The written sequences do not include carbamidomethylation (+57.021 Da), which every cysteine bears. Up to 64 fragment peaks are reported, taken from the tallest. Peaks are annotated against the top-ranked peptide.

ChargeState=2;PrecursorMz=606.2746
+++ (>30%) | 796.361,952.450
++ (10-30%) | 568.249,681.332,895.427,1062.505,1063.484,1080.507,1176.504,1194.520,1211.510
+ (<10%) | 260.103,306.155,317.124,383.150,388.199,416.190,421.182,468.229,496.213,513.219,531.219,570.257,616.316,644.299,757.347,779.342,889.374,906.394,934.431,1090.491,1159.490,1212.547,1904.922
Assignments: 306.155: y2 +MR; 421.182: y3 +D; 568.249: y4 +F; 681.332: y5 +I; 796.361: y6 +D; 895.427: y7 +V; 952.450: y8 +G; 1080.507: y9 +Q; 260.103: b2 +MQ; 317.124: b3 +G; 416.190: b4 +V; 531.219: b5 +D; 644.299: b6 +I; 906.394: b8 +FD; 779.342: y6-NH3; 934.431: y8-H2O; 1062.505: y9-H2O; 1063.484: y9-NH3; 889.374: b8-NH3; 388.199: a4
Suggested sequence: MQGVDIFDMR
Confidence in the match: almost certain
Modified residues: none
Elemental formula: C51H82N14O16S2
Monoisotopic mass: 1210.5475 Da
Mass error: -10.6 ppm
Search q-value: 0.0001
Source protein: Cytochrome c oxidase subunit 4, mitochondrial (PDIGIT_LOCUS7793, A0A9W4UHC9)
Location: 94-103
Protein's organism: Periconia digitata

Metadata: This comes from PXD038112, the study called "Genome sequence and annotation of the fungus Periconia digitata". The sample analysed here came from Periconia digitata. Sample details: strain: Y3 (CNCM I-4278); material: mycelium. The digesting enzyme was trypsin. Mass spectrometer used: timsTOF Pro.